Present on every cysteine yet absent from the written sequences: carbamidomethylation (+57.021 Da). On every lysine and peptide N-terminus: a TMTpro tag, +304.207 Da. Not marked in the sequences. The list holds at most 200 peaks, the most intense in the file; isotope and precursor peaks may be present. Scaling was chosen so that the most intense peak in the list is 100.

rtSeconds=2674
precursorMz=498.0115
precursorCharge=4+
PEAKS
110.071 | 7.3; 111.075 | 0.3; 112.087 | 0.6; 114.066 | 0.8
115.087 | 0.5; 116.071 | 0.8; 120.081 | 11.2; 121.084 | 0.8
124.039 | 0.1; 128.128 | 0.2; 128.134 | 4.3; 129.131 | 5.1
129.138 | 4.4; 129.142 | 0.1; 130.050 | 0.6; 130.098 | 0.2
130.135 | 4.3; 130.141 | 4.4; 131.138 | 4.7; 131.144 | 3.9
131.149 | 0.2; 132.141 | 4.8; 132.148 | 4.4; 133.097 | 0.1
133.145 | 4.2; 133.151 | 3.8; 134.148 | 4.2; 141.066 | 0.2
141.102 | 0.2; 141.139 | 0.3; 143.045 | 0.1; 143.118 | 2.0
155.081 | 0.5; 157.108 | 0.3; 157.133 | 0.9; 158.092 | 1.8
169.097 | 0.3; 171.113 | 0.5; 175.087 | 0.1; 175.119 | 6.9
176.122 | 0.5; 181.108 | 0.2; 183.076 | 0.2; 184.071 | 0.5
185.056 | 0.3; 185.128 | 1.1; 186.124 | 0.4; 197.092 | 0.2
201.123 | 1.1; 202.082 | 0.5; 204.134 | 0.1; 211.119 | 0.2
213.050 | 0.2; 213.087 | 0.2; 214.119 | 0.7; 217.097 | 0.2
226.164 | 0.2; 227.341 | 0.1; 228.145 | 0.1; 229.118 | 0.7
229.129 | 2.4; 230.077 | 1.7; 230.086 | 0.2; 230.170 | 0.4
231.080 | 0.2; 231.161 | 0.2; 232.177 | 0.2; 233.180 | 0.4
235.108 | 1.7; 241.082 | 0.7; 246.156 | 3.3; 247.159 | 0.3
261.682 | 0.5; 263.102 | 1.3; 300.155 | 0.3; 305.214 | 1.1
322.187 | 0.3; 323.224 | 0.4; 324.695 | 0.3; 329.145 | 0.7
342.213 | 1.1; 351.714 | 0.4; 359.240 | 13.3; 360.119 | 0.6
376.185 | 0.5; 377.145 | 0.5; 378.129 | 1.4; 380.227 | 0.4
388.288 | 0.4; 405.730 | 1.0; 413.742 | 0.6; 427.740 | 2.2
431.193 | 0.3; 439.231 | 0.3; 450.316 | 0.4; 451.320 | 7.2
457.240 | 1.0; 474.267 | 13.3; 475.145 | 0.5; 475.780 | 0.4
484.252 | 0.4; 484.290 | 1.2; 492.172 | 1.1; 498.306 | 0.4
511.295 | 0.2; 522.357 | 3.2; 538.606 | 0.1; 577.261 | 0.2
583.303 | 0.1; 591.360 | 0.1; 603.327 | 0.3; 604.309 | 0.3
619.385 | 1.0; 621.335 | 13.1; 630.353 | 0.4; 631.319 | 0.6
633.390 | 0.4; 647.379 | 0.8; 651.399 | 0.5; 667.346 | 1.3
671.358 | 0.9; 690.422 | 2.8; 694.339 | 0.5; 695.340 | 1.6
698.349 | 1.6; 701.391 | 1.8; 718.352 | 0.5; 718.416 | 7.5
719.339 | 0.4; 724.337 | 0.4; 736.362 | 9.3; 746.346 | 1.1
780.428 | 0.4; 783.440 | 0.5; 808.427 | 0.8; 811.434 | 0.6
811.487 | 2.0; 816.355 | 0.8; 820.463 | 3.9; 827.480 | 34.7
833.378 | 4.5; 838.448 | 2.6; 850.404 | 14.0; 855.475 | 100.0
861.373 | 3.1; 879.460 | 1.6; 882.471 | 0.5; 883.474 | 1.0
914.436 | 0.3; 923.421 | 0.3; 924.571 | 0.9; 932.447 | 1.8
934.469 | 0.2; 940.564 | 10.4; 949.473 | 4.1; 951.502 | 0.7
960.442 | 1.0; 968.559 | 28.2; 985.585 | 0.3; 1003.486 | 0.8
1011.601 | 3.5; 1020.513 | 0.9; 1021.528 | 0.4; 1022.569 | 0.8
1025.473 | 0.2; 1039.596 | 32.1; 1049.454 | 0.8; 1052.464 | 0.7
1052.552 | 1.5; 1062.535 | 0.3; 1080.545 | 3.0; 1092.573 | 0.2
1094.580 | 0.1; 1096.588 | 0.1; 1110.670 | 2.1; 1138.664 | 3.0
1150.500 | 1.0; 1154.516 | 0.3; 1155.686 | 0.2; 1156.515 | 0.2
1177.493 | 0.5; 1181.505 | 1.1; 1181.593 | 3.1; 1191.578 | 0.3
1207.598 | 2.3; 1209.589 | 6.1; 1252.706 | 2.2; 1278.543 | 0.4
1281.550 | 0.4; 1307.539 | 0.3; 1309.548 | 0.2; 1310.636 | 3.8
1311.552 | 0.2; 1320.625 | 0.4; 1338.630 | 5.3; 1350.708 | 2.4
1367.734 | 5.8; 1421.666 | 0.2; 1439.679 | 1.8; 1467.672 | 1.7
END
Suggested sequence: FRPDMEEEEAK (90%)
Formula: C74[13C]14H139N17[15N]4O28S
Precursor error: -0.1 ppm
Explained intensity: 21%
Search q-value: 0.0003
From protein: Proteasome subunit beta type-7 (Psmb7, Q9JHW0)
Taxon: Rattus norvegicus
Precursor neutral mass: 1988.017 Da
Order taken from the database: F1-D4
Fragment matches: 451.320 [y_1]; 226.164 [y_1(2+)]; 522.357 [y_2]; 261.682 [y_2(2+)]; 651.399 [y_3]; 820.463 [b_4]; 951.502 [b_5]; 1080.545 [b_6]; 1209.589 [b_7]; 1338.630 [b_8]; 1467.672 [b_9]; 633.390 [y_3-18]; 1020.513 [y_6-18]; 591.360 [b_2-17]; 934.469 [b_5-17]; 1062.535 [b_6-18]; 1191.578 [b_7-18]; 1320.625 [b_8-18]; 1052.552 [a_6]; 1181.593 [a_7]; 1310.636 [a_8]; 1439.679 [a_9]; 112.087 [immonium R-17]; 120.081 [immonium F]; 305.214 [tag ion]; 128.128 [tag reporter]; 128.134 [tag reporter]; 129.131 [tag reporter]; 129.138 [tag reporter]; 129.142 [tag reporter]; 130.135 [tag reporter]; 130.141 [tag reporter]; 131.138 [tag reporter]; 131.144 [tag reporter]; 131.149 [tag reporter]; 132.141 [tag reporter]; 132.148 [tag reporter]; 133.145 [tag reporter]; 133.151 [tag reporter]; 134.148 [tag reporter]; 121.084 [immonium F M+1]
Looks chimeric with: RGEAHLAVNDFDLAR/4 at m/z 497.77, with 175.119 [y_1]; 246.156 [y_2]; 359.240 [y_3]; 474.267 [y_4]; 621.335 [y_5]; 647.379 [b_3]; 718.416 [b_4]; 736.362 [y_6]; 850.404 [y_7]; 855.475 [b_5]; 949.473 [y_8]; 968.559 [b_6]; 1039.596 [b_7]; 1138.664 [b_8]; 1252.706 [b_9]; 1367.734 [b_10]

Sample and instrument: The sample under study is from Rattus norvegicus. Experimental condition: material: hippocampus; time: aged (70 weeks old at start); tmt mix: ethanol gavage and water gavage rats; fraction: 18. The peptides result from digestion with trypsin. The measurements were made on Q Exactive HF.